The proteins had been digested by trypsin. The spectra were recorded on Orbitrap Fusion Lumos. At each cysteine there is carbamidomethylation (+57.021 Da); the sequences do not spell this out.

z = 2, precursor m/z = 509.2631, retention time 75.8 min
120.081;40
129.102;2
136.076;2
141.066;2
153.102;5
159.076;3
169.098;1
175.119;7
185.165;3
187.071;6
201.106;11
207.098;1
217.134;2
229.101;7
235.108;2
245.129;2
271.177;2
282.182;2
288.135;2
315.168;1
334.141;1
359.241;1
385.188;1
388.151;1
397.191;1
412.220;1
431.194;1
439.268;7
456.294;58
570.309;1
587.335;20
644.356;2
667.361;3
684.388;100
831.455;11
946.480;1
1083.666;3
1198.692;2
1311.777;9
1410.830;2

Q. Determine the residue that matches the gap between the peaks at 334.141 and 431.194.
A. The match is proline (P): gap 97.053, residue mass 97.053.

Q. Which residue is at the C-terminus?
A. R, that is, arginine.

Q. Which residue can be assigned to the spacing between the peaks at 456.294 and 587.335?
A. Peak-to-peak difference 131.041; matches methionine (M), residue mass 131.040.

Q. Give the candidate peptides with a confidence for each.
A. ADFPMPAIR
How sure: 0.99

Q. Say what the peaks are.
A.
120.081 → Imm-F
159.076 → a2
169.098 → PA internal
175.119 → y1
187.071 → b2
201.106 → PM-28 internal
217.134 → FP-28 internal
229.101 → PM internal
245.129 → FP internal
271.177 → y2-17
282.182 → PAI internal
334.141 → b3
359.241 → y3
397.191 → PMPA internal
431.194 → b4
439.268 → y4-17
456.294 → y4
570.309 → y5-17
587.335 → y5
667.361 → y6-17
684.388 → y6
831.455 → y7
946.480 → y8

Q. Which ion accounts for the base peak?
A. For m/z 684.388, the assignment is y6: the last 6 residues (PMPAIR), charge 1+.

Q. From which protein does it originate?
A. Cytochrome c oxidase subunit 4 (g.22128, A0A1B6GES7, Cuerna arida), residues 56 to 64.

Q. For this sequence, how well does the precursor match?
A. We calculate m/z 509.2629, so the error is +0.3 ppm.

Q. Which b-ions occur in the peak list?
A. b2, b3 and b4.